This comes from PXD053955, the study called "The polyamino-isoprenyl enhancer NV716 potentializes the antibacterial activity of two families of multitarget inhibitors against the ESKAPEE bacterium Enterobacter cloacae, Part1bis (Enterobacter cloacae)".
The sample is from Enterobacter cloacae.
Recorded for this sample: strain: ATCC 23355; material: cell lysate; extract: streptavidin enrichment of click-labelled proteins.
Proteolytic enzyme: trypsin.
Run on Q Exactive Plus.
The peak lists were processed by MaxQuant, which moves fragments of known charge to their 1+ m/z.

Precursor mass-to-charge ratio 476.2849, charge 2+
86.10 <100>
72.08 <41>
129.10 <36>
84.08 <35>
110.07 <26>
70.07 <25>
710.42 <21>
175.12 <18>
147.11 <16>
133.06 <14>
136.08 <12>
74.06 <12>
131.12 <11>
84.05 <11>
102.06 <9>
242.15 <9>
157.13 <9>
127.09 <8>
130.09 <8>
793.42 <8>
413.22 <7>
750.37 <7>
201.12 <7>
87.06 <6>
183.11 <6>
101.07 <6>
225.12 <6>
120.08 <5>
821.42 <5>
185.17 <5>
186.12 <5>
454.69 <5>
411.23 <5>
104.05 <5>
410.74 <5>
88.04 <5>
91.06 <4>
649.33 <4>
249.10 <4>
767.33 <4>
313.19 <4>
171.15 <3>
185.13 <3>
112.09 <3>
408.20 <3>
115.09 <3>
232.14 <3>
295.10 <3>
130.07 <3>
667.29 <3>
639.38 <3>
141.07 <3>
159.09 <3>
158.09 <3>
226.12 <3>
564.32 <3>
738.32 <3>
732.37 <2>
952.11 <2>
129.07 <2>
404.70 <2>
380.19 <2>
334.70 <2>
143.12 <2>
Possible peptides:
* IQALLHEK - fairly confident, 90%
Mods: none
Elemental formula: C43H74N12O12
Calculated mass: 950.5549 Da
Backbone bonds with an ion: 4 of 7
Observed mass: 950.555 Da
Residues the ladder does not order: I1-Q2, H6-E7
Fragment annotation:
m/z 84.05: Imm-E-H2O
m/z 84.08: Imm-K-NH3
m/z 86.10: Imm-L/I
m/z 101.07: Imm-Q
m/z 102.06: Imm-E
m/z 110.07: Imm-H
m/z 129.10: y1-H2O
m/z 130.09: y1-NH3
m/z 147.11: y1
m/z 225.12: b2-NH3
m/z 242.15: b2
m/z 313.19: b3
m/z 380.19: internal LHE
m/z 410.74: y7-H2O++
m/z 411.23: y7-NH3++
m/z 413.22: y3
m/z 639.38: y5
m/z 710.42: y6